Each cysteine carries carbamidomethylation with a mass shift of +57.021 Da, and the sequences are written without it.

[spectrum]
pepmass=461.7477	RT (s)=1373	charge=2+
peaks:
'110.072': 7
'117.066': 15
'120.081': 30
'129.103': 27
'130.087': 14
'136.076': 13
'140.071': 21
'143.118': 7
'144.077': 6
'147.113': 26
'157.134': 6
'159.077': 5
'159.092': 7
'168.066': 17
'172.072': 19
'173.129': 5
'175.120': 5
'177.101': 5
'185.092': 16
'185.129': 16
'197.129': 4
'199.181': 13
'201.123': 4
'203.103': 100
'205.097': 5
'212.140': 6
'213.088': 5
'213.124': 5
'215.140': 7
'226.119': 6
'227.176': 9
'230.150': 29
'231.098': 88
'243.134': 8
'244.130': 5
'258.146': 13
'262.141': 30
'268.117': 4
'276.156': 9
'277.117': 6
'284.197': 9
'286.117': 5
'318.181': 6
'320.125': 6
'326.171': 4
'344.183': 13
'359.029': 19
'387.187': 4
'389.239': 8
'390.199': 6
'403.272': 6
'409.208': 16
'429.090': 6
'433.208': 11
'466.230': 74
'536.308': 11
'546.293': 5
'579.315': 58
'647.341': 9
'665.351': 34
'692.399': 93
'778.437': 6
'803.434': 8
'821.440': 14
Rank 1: TELLGFDK [99%]
Precursor error: +0.1 ppm; Explained intensity: 65%; Backbone bonds with an ion: 7 of 7; Protein match: Adenylosuccinate lyase (ADE13, Q05911); Observed mass: 921.481 Da; Residues whose order the peaks leave open: none
Matched peaks: {"a2": 203.10, "y6": 692.40, "b2": 231.10, "y4": 466.23, "y5": 579.32, "y2": 262.14, "imm F": 120.08, "y1-H2O": 129.10, "y1": 147.11, "y3": 409.21, "y7": 821.44, "y1-NH3": 130.09, "b3": 344.18, "internal-LL-CO": 199.18, "internal-LGFD": 433.21, "internal-LL": 227.18, "internal-LLG": 284.20, "y7-H2O": 803.43, "internal-EL": 243.13, "internal-EL-CO": 215.14, "internal-LGF": 318.18, "internal-GFD": 320.13, "y2-H2O": 244.13, "internal-GF-CO": 177.10, "internal-GF": 205.10, "b2-H2O": 213.09, "b3-H2O": 326.17}

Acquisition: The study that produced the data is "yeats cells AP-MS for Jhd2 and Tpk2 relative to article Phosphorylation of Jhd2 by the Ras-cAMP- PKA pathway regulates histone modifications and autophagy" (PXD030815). This one is from Saccharomyces cerevisiae. Yeast grown in YPD to OD600 1.0; bead-beater lysis; anti-FLAG or IgG bead pull-down of tagged bait; on-bead reduction, alkylation, trypsin digestion; C18 desalting; nanoLC (PepMap C18, 70 min gradient) on Q Exactive HF, DDA; Proteome Discoverer search with phosphosites. Experimental condition: material: affinity-purified protein complexes from cell lysate; medium: YPD rich medium; time: grown to OD600 1.0; extract: anti-FLAG or IgG bead affinity purification, on-bead trypsin digest. The protein sample was treated with trypsin for digestion. MS/MS on Q Exactive HF, fragmentation by HCD.